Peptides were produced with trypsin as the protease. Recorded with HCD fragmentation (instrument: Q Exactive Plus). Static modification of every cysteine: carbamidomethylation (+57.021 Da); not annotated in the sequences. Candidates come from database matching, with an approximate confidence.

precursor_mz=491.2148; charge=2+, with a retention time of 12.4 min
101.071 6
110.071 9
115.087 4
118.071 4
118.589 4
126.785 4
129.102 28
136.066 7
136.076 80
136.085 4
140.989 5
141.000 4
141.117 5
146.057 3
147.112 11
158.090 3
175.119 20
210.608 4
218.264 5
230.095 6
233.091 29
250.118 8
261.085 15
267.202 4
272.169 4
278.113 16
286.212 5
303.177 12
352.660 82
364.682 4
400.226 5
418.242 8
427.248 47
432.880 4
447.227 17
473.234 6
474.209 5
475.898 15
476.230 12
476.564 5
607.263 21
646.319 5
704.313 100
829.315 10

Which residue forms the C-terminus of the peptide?
That is arginine (R).

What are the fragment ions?
175.119 is y1 +R, 447.227 is y4 +GQS, 607.263 is y5 +C, 704.313 is y6 +P, 352.660 is y6²⁺, 278.113 is b2 +YN, 158.090 is y1-NH3, 261.085 is b2-NH3, 250.118 is a2, 101.071 is Imm-Q, 136.076 is Imm-Y

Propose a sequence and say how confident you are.
1. YNPCGQSR - 95%